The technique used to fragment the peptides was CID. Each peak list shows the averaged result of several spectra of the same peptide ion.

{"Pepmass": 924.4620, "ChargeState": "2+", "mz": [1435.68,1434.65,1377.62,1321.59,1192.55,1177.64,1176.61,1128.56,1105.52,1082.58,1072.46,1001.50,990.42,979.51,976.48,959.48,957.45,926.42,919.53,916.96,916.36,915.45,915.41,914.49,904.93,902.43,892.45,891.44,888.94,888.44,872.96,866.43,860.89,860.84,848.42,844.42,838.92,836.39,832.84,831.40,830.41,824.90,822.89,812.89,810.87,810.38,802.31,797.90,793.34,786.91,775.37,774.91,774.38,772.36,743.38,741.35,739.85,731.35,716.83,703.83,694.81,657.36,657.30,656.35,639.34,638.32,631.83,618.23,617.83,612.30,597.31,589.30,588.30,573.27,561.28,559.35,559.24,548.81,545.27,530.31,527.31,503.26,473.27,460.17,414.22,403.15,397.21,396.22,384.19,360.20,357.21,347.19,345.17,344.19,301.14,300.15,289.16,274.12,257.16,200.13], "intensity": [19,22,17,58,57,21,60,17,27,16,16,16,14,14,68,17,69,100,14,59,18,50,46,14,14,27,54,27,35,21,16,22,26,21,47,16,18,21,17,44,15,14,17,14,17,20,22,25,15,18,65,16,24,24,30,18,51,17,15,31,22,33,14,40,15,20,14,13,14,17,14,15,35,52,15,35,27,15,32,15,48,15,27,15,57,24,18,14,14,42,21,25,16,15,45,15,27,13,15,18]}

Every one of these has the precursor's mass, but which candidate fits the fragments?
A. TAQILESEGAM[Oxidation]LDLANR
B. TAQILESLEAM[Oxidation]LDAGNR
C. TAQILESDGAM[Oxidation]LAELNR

A fits best. Count the b and y ions that match: 16 for A, 11 for B and 12 for C.

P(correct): 0.99
Identified fragments: y2+ (289.16), internal DLA (300.15), b3+ (301.14), y3+ (360.20), b4-H2O+ (396.22), b4-NH3+ (397.21), b4+ (414.22), y4+ (473.27), b5+ (527.31), y5+ (588.30), y5+ M+1 (589.30), b6-NH3+ (639.34), b6+ (656.35), b7+ (743.38), y14++ (774.38), y7-H2O+ (830.41), y7-NH3+ (831.40), y7+ (848.42), p-CH4SO++ (892.45), y8-NH3+ (902.43), p-H2O++ (915.45), y9-NH3+ (959.48), y9+ (976.48), y10+ (1105.52), y11-CH4SO+ (1128.56), y11+ (1192.55), y12+ (1321.59), y13+ (1434.65)